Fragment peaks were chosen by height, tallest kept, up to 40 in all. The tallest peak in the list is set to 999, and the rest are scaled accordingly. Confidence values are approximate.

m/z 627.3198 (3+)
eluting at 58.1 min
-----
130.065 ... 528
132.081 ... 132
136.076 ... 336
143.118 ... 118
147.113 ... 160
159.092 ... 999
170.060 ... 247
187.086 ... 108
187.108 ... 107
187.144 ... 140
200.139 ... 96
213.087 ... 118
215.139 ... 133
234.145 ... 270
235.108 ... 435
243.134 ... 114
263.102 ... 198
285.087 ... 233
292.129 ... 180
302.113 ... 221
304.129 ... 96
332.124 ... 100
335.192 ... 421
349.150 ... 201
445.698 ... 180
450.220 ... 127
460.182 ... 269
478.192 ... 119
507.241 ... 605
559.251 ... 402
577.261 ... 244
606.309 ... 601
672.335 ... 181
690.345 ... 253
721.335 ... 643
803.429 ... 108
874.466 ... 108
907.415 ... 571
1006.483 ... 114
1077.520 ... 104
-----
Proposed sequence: EGYQVILAVWDVGDTSK, almost certain
Modified residues: none | Molecular formula: C85H130N20O28 | Calculated monoisotopic mass: 1878.9363 Da | Precursor error: +0.7 ppm | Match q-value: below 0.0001 | From protein: GlcNAc-binding protein A (gbpA, B6EQB6) | Species: Aliivibrio salmonicida | Measured neutral mass: 1878.938 Da | Stretches of unproven order: E1-Q4
Fragment ions: 147.113 = y1; 234.145 = y2; 335.192 = y3; 450.220 = y4; 507.241 = y5; 606.309 = y6; 721.335 = y7; 907.415 = y8; 1006.483 = y9; 1077.520 = y10; 478.192 = b4; 577.261 = b5; 690.345 = b6; 803.429 = b7; 874.466 = b8; 445.698 = y8-NH3 2+; 332.124 = b3-H2O; 460.182 = b4-H2O; 559.251 = b5-H2O; 672.335 = b6-H2O; 292.129 = int YQ; 302.113 = int WD; 349.150 = int GYQ; 136.076 = immonium Y

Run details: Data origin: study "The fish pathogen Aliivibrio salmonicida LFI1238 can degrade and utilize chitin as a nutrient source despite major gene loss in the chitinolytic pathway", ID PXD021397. Species of origin: Aliivibrio salmonicida LFI1238. Sample conditions: strain: LFI1238; medium: minimal medium with 1% beta-chitin as sole carbon source; time: mid-exponential phase. The enzyme used for digestion was trypsin. Fragment spectra were generated by HCD and measured on Q Exactive.